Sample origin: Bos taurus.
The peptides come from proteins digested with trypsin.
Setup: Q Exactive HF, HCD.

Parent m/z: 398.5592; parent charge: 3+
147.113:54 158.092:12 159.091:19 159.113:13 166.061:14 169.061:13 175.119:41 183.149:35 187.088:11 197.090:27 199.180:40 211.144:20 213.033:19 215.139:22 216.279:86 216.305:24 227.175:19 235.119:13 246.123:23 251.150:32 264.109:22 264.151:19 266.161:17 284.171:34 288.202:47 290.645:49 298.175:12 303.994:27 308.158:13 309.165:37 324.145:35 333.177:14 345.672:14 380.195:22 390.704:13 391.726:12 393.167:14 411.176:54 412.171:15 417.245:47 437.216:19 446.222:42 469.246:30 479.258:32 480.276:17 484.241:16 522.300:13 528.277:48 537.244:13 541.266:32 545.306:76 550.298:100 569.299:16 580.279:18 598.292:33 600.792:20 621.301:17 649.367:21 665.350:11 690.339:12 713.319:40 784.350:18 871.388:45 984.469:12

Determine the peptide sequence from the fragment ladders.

The neutral mass is 1192.656 Da for the 3+ precursor at m/z 398.5592.

Here is the y series, read from the C-terminus and starting from water plus a proton (19.018):
y1 175.119: +156.101 = R
y2 288.202: +113.083 = L/I
y3 417.245: +129.043 = E
y4 545.306: +128.061 = Q
Mass difference, last y ion to MH+: 648.36 = residues left unassigned

b series, N-terminal residue first, counted from a proton (1.007):
b2 251.150: +250.143 = maybe H + L/I; order not shown
b3 380.195: +129.045 = E
b4 479.258: +99.063 = V
b5 550.298: +71.040 = A
b6 649.367: +99.069 = V

Combined: {250.143}EVAVQELR. These steps give only the mass of each gap. L is written for L/I.

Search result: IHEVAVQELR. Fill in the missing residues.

- IH: calculated 250.143, observed 250.143
The peptide's calculated mass is 1192.656 Da.

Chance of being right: 0.99
Ions assigned:
* 158.092 = y1-17
* 175.119 = y1
* 251.150 = b2
* 264.151 = y4-18^2
* 288.202 = y2
* 380.195 = b3
* 417.245 = y3
* 437.216 = HEVA internal
* 479.258 = b4
* 522.300 = a5
* 528.277 = y4-17
* 545.306 = y4
* 550.298 = b5
* 649.367 = b6
Further peaks fit a co-eluting peptide: VSWHPLSADEGQHK (4+), giving y1 147.113, y2 284.171, y5 598.292, y6 713.319, y8 871.388, y9 984.469